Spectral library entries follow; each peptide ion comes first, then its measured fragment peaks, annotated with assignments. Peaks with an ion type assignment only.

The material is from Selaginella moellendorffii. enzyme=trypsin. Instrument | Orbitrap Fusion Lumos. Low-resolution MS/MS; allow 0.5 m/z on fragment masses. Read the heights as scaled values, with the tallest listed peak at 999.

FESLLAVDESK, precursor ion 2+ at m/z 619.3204
249.3 91 a2
277.2 187 b2
459.3 131 b4-H2O
478.4 316 y4
562.4 98 a5
577.5 333 y5
578.5 69 y5+i
590.5 266 b5
591.5 78 b5+i
610.7 999 parent-H2O^2
643.5 74 b6-H2O
648.5 767 y6
649.5 179 y6+i
661.6 121 b6
760.6 243 b7
761.6 555 y7
762.6 196 y7+i
874.7 143 y8
961.7 892 y9
962.7 407 y9+i
P(correct): 0.99

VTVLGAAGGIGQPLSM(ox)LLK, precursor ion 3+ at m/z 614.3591
413.4 182 b4
541.4 236 b6
558.7 132 y10^2
561.6 137 b13^2
587.0 127 y11^2
715.2 474 y15^2
726.6 207 b9
727.4 123 b9+i
771.7 297 y16^2
817.7 999 y7
818.7 584 y7+i
839.8 415 b10
840.8 132 b10+i
848.3 234 b18^2
1024.8 308 b12
1025.9 142 b12+i
P(correct): 0.99

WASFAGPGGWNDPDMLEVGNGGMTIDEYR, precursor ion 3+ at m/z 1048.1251
582.4 478 y4
695.5 139 y5
796.6 498 y6
797.6 123 y6+i
852.3 226 b16^2
916.8 350 b17^2
927.7 156 y7
940.4 134 y17-H2O^2
949.4 195 y17^2
966.4 270 b18^2
984.7 230 y8
985.8 134 y8+i
994.6 143 b19^2
1017.7 222 b10
1018.9 122 b10+i
1080.5 292 b21^2
1108.9 175 b22^2
1131.8 190 b11
1155.8 264 y10
1157.0 390 y20^2
1174.5 192 b23^2
1195.8 333 y11-NH3
1196.7 169 y11-NH3+i
1212.8 713 y11
1215.8 132 b24-H2O^2
1246.9 354 b12
1247.9 136 b12+i
1272.5 999 b25-H2O^2
1290.8 122 y24^2
1311.8 240 y12
1326.4 134 y25^2
1485.1 129 b28^2
1589.9 144 b15
1703.0 116 b16
1832.1 181 b17
1931.2 119 b18
1932.2 127 b18+i
P(correct): 0.99

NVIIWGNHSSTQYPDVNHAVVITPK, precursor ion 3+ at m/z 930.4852
645.7 241 y12^2
727.7 225 y7
751.2 124 b13^2
784.3 430 y21^3
859.8 441 y23^3
916.6 240 b8-H2O
917.6 296 b8-NH3
997.4 205 y18^2
1054.4 115 y19^2
1082.9 579 y20^2
1117.4 233 b20^2
1176.1 999 y21^2
1223.6 538 b22^2
1232.6 778 y22^2
1265.1 369 b23-H2O^2
1274.1 243 b23^2
1289.1 295 y23^2
1290.0 546 y12
1291.1 244 y12+i
1338.0 115 b12
1501.0 220 b13
P(correct): 0.99